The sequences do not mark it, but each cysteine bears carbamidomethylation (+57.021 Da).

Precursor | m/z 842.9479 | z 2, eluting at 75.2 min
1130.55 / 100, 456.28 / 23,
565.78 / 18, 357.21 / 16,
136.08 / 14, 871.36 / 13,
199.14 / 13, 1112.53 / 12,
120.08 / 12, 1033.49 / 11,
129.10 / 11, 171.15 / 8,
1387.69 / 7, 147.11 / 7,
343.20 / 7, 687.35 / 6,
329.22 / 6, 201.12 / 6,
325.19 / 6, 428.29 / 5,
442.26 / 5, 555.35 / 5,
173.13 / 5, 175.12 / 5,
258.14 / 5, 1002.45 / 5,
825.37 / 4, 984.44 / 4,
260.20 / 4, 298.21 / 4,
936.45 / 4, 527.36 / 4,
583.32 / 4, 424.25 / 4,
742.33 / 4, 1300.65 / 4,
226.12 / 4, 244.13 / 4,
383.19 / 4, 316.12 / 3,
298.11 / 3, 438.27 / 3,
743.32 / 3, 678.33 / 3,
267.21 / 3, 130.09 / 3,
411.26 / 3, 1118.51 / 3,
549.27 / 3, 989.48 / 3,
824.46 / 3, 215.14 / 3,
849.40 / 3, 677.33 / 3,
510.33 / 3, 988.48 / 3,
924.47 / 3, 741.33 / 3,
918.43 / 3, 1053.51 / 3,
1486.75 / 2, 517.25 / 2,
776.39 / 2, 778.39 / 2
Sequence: VVVSGLPPSGSW(ox)QDLK
Estimated confidence: 55%
Competing matches: other, 45%
Observed mass: 1683.881 Da
Annotation:
1130.55,y10
565.78,y10^2
357.21,y3-H2O
199.14,b2
1112.53,y10-H2O
1033.49,y9
129.10,y1-H2O
171.15,a2
1387.69,y13
147.11,y1
343.20,internal VVSG
687.35,y5-H2O
442.26,b5
555.35,b6
258.14,internal SGL
260.20,y2
298.21,b3
936.45,y8
527.36,a6
424.25,b5-H2O
1300.65,y12
226.12,internal VSG-H2O
244.13,internal VSG
130.09,y1-NH3
849.40,y7
918.43,y8-H2O
1486.75,y14
517.25,y9^2

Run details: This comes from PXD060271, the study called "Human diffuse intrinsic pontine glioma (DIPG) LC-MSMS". Derived from Homo sapiens. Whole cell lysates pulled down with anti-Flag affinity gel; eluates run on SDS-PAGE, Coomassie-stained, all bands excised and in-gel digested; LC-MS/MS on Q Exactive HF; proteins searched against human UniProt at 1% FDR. Enzyme used for proteolysis: trypsin. Fragmentation by HCD; spectra measured on Q Exactive HF.